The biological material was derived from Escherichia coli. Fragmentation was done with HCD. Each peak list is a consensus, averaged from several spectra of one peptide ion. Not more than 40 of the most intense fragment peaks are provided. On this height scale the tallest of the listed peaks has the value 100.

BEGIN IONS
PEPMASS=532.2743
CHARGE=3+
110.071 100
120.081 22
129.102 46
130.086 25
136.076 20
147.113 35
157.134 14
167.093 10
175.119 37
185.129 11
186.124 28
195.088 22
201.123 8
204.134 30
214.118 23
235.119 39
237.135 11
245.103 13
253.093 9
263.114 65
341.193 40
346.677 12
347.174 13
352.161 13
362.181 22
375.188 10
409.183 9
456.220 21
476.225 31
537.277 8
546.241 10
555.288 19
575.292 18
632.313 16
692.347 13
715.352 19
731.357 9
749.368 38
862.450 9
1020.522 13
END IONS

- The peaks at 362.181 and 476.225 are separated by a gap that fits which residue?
  The spacing of 114.044 matches asparagine (N), whose residue mass is 114.043.

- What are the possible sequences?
  [+27.9949]-PHVNVGTIGHVDHGK
Est. probability: 99%

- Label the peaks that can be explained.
  Imm-H	110.071
y1-18	129.102
y1-17	130.086
y1	147.113
internal GH-28	167.093
y2-18	186.124
internal GH	195.088
y2	204.134
internal VN	214.118
a2	235.119
internal HV	237.135
b2-18	245.103
internal DH	253.093
b2	263.114
y3	341.193
y6^2+	346.677
internal HVD	352.161
b3	362.181
y7^2+	375.188
internal GHVD	409.183
y4	456.220
b4	476.225
y5-18	537.277
y5	555.288
b5	575.292
b6	632.313
y6	692.347
b7-18	715.352
y7-18	731.357
y7	749.368
y8	862.450
y10	1020.522

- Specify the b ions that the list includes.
  b2, b3, b4, b5 and b6.